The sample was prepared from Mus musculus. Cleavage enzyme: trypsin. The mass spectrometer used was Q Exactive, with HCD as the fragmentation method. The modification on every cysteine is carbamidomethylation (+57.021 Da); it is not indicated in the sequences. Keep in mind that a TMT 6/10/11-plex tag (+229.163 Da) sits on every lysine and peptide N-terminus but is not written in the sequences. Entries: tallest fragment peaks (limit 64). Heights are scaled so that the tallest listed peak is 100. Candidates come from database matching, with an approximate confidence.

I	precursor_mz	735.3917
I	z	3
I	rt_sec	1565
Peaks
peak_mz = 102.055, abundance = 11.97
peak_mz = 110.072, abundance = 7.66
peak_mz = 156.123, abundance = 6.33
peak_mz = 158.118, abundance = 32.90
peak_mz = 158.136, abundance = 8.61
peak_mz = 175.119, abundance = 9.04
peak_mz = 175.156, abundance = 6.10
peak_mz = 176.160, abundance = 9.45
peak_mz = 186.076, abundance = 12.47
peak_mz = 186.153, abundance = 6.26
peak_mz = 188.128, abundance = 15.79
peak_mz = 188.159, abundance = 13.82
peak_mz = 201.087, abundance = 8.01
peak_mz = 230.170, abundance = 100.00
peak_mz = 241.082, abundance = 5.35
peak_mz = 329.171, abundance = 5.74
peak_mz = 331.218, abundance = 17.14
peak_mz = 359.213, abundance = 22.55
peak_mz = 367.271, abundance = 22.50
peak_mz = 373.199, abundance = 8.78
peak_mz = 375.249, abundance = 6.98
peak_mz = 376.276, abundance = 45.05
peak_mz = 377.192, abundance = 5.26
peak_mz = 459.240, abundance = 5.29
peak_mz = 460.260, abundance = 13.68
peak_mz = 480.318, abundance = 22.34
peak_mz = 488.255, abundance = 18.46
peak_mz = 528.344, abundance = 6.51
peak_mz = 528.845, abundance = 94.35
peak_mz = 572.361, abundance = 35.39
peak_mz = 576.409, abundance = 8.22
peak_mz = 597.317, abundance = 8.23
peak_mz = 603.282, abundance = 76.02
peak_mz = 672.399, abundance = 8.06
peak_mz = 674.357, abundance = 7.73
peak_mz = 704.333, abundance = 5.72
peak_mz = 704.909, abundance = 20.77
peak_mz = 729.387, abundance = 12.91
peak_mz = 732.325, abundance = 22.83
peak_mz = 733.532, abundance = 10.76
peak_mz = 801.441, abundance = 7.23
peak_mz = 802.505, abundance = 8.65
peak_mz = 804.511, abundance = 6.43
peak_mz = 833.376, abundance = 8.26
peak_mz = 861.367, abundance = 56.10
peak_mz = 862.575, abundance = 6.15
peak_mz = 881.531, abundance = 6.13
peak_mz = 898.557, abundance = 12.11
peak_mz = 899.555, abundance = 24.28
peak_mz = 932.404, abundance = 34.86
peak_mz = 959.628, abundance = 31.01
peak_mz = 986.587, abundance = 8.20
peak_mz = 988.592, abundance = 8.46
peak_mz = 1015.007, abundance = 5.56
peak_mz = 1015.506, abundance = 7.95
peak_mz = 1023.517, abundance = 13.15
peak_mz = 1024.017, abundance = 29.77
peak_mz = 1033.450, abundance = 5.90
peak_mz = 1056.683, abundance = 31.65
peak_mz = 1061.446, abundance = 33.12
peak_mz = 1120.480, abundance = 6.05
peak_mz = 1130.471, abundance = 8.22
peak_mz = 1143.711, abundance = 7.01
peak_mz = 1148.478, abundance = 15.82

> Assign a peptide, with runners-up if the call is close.
EEDEEAESPPEKK, secure

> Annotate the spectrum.
102.055 imm E, 201.087 internal-EA, 230.170 intact tag, 331.218 a1, 359.213 b1, 367.271 y2^2, 376.276 y1, 460.260 a2, 480.318 y4^2, 488.255 b2, 528.845 y5^2, 572.361 y6^2, 603.282 b3, 672.399 y8^2, 704.333 a4, 729.387 p-H2O^3, 732.325 b4, 733.532 y2, 801.441 y10^2, 833.376 a5, 861.367 b5, 862.575 y3, 932.404 b6, 959.628 y4, 1033.450 a7, 1056.683 y5, 1061.446 b7, 1120.480 a8, 1130.471 b8-H2O, 1143.711 y6, 1148.478 b8

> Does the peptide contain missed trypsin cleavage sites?
The sequence shows 1: after K12.

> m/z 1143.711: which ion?
You are looking at y6 at m/z 1143.711, which corresponds to the last 6 residues (SPPEKK), charge 1+.

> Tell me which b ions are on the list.
b1, b2, b3, b4, b5, b6, b7 and b8.

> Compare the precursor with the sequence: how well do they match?
That is an error of +3.1 ppm, since the calculated m/z is 735.3894.